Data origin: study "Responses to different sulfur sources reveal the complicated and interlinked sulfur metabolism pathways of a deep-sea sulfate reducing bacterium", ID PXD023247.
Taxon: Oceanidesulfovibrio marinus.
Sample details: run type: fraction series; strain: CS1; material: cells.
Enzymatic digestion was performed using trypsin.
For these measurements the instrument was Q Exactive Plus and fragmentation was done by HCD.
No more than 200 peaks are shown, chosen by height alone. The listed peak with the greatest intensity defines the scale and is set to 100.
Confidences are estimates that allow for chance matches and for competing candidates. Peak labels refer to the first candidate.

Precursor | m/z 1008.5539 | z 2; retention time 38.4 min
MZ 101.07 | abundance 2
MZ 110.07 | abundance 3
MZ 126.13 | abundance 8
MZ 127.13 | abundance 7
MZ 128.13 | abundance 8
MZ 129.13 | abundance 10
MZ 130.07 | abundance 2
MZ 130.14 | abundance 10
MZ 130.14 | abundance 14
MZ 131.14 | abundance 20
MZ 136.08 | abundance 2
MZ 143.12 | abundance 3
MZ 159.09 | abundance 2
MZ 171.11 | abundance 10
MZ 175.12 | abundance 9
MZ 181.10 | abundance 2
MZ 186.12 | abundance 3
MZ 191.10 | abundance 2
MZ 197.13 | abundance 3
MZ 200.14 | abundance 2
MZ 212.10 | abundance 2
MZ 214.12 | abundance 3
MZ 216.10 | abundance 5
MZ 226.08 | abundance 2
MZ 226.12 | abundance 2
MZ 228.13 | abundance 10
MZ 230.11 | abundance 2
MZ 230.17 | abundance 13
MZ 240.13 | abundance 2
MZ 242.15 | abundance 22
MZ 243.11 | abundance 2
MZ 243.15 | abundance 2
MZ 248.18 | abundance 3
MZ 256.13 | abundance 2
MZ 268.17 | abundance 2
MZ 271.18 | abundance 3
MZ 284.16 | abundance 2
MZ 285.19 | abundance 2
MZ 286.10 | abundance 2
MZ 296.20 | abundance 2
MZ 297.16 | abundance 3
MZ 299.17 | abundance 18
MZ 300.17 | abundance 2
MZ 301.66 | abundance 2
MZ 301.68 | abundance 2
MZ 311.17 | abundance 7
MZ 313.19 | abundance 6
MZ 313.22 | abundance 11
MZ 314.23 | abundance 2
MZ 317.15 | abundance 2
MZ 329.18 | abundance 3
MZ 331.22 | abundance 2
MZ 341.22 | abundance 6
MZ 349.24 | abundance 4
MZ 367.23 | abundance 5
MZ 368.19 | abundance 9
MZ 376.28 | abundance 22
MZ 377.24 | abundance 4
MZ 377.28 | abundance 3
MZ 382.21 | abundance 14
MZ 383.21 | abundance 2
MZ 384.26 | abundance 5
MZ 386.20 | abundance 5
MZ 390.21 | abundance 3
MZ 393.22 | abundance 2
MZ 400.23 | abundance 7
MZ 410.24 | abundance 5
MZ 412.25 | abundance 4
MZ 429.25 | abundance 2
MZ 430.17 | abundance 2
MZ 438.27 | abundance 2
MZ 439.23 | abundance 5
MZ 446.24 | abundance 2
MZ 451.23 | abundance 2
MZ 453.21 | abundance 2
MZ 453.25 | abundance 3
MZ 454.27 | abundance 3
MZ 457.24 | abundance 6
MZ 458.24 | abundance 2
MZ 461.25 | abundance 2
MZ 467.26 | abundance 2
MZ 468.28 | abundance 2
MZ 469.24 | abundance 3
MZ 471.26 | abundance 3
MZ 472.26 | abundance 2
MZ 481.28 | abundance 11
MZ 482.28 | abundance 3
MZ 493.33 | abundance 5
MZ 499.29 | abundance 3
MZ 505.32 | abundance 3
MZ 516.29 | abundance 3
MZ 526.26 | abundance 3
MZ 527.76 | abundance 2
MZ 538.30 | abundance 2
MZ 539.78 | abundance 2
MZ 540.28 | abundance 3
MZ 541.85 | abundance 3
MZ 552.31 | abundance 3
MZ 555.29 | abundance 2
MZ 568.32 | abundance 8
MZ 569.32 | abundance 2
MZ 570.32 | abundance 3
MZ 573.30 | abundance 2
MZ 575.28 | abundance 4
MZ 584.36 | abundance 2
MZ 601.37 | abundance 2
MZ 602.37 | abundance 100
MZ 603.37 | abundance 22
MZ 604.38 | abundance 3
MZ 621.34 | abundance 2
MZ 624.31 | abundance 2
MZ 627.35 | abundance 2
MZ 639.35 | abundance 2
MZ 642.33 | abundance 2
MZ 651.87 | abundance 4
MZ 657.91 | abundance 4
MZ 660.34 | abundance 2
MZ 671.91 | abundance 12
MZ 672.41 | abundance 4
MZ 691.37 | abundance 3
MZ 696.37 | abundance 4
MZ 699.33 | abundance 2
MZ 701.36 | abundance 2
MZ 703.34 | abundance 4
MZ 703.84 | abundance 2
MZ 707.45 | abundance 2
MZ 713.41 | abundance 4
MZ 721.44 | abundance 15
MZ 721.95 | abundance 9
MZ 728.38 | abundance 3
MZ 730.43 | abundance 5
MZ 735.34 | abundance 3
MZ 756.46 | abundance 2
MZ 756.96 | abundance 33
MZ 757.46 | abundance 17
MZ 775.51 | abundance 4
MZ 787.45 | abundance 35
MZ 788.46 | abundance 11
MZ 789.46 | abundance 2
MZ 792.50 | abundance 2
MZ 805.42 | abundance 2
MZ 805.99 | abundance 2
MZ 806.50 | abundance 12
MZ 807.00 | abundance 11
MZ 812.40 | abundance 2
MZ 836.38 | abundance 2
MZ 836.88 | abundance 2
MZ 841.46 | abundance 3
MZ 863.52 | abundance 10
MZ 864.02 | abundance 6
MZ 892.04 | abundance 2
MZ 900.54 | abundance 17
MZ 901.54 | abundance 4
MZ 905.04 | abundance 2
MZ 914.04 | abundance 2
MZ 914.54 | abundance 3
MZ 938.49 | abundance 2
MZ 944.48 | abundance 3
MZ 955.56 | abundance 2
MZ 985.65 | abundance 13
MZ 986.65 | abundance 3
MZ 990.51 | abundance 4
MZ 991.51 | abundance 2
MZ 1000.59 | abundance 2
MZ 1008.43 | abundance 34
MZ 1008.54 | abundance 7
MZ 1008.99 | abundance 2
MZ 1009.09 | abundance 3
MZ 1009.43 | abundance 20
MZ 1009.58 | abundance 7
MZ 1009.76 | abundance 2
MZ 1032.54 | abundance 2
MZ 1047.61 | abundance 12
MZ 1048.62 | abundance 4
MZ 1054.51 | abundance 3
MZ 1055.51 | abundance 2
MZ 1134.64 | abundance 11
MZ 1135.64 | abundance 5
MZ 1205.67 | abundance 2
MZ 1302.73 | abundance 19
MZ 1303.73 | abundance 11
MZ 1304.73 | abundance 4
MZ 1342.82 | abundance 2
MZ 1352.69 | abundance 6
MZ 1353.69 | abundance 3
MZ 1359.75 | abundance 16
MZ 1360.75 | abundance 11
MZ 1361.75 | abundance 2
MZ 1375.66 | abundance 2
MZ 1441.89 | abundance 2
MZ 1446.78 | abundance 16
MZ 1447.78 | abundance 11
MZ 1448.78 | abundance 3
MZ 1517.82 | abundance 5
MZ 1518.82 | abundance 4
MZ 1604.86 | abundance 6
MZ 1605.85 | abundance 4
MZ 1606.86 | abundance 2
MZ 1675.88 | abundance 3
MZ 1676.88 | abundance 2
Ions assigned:
376.28  y1+ +K[TMT6plex]
505.32  y2+ +E
602.37  y3+ +P
730.43  y4+ +Q
787.45  y5+ +G
900.54  y6+ +L
1047.61  y7+ +F
1134.64  y8+ +S
1205.67  y9+ +A
1302.73  y10+ +P
651.87  y10++
1359.75  y11+ +G
1446.78  y12+ +S
1517.82  y13+ +A
1604.86  y14+ +S
1675.88  y15+ +A
171.11  b2+ +IG
242.15  b3+ +A
341.22  b4+ +V
412.25  b5+ +A
499.29  b6+ +S
570.32  b7+ +A
584.36  y3-H2O+
713.41  y4-NH3+
481.28  b6-H2O+
552.31  b7-H2O+
639.35  b8-H2O+
696.37  b9-H2O+
143.12  a2+
313.22  a4+
384.26  a5+
212.10  internal ASA-H2O
216.10  internal ASG
226.12  internal QP
228.13  internal GAV
230.11  internal ASA
256.13  internal PAS
299.17  internal LGQ
317.15  internal ASAS
329.18  internal AVAS
573.30  internal PASFLG
101.07  imm Q
230.17  cleaved tag
126.13  reporter ion
127.13  reporter ion
128.13  reporter ion
129.13  reporter ion
130.14  reporter ion
130.14  reporter ion
131.14  reporter ion
243.15  b3+ M+1
300.17  internal LGQ M+1
314.23  a4+ M+1
377.28  y1+ M+1
482.28  b6-H2O+ M+1
603.37  y3+ M+1
604.38  y3+ M+2
788.46  y5+ M+1
789.46  y5+ M+2
901.54  y6+ M+1
1135.64  y8+ M+1
1303.73  y10+ M+1
1304.73  y10+ M+2
1360.75  y11+ M+1
1361.75  y11+ M+2
1447.78  y12+ M+1
1448.78  y12+ M+2
1518.82  y13+ M+1
1605.85  y14+ M+1
1606.86  y14+ M+2
1676.88  y15+ M+1
Assignment: IGAVASASGPASFLGQPEK[TMT6plex]
Conf.: 99%
Molecular formula: C87[13C]4H147N22[15N]O28 | Mass error: +2.1 ppm | Share of listed intensity explained: 53% | Cleavages seen: 17 of 18 | Measured neutral mass: 2015.093 Da